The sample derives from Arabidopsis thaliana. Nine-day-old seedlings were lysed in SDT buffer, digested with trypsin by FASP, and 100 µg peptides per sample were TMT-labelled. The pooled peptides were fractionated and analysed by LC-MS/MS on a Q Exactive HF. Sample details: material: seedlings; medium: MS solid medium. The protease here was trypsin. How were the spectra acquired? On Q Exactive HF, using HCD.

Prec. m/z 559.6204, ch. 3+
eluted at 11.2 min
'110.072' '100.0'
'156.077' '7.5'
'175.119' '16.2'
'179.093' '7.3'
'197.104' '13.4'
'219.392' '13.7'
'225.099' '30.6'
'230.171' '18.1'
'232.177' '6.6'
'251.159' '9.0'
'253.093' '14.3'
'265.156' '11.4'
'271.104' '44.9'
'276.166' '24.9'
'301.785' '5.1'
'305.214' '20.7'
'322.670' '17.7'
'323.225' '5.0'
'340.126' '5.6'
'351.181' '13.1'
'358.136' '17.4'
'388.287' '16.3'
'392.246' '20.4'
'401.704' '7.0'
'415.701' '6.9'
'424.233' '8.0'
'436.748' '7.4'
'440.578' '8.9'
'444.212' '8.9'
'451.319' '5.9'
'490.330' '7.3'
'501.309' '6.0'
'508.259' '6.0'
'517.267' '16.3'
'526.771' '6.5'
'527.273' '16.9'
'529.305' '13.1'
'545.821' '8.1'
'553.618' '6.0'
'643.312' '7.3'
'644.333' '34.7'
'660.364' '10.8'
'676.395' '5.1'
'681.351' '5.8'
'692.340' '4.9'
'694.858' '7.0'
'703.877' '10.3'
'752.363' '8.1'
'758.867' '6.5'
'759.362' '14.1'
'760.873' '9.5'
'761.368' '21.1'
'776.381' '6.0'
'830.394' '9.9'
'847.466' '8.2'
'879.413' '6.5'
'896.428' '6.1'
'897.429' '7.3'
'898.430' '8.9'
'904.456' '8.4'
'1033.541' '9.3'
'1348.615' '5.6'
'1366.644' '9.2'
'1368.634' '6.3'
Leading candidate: [TMTpro]-SHDGEGK[TMTpro]SHD, probability 99%
Formula: C57[13C]14H111N17[15N]4O25
Error: -1.0 ppm
Intensity explained: 58%
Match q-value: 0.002
From protein: Dehydrin HIRD11 (HIRD11, Q9SLJ2)
Precursor neutral mass: 1675.839 Da
Termini: one end was not made by the enzyme
Order not shown by the fragments: H9-D10
Interpreted peaks:
'110.072' '100.0' "H immonium"
'156.077' '7.5' "?"
'175.119' '16.2' "?"
'179.093' '7.3' "?"
'197.104' '13.4' "internal-SH-CO"
'219.392' '13.7' "?"
'225.099' '30.6' "internal-SH"
'230.171' '18.1' "?"
'232.177' '6.6' "?"
'251.159' '9.0' "?"
'253.093' '14.3' "y2-H2O"
'265.156' '11.4' "b2^2+"
'271.104' '44.9' "y2"
'276.166' '24.9' "?"
'301.785' '5.1' "?"
'305.214' '20.7' "cleaved tag"
'322.670' '17.7' "b3^2+"
'323.225' '5.0' "?"
'340.126' '5.6' "y3-H2O"
'351.181' '13.1' "b4^2+"
'358.136' '17.4' "y3"
'388.287' '16.3' "?"
'392.246' '20.4' "b1"
'401.704' '7.0' "?"
'415.701' '6.9' "b5^2+"
'424.233' '8.0' "y5^2+"
'436.748' '7.4' "?"
'440.578' '8.9' "?"
'444.212' '8.9' "b6^2+"
'451.319' '5.9' "?"
'490.330' '7.3' "internal-GK[TMTpro]"
'501.309' '6.0' "a2"
'508.259' '6.0' "y7-H2O^2+"
'517.267' '16.3' "y7^2+"
'526.771' '6.5' "?"
'527.273' '16.9' "?"
'529.305' '13.1' "b2"
'545.821' '8.1' "?"
'553.618' '6.0' "precursor-H2O^3+"
'643.312' '7.3' "y9^2+"
'644.333' '34.7' "b3"
'660.364' '10.8' "b7^2+"
'676.395' '5.1' "internal-GEGK[TMTpro]"
'681.351' '5.8' "?"
'692.340' '4.9' "?"
'694.858' '7.0' "?"
'703.877' '10.3' "b8^2+"
'752.363' '8.1' "?"
'758.867' '6.5' "?"
'759.362' '14.1' "?"
'760.873' '9.5' "?"
'761.368' '21.1' "?"
'776.381' '6.0' "?"
'830.394' '9.9' "b5"
'847.466' '8.2' "y5"
'879.413' '6.5' "?"
'896.428' '6.1' "?"
'897.429' '7.3' "?"
'898.430' '8.9' "?"
'904.456' '8.4' "?"
'1033.541' '9.3' "?"
'1348.615' '5.6' "?"
'1366.644' '9.2' "?"
'1368.634' '6.3' "?"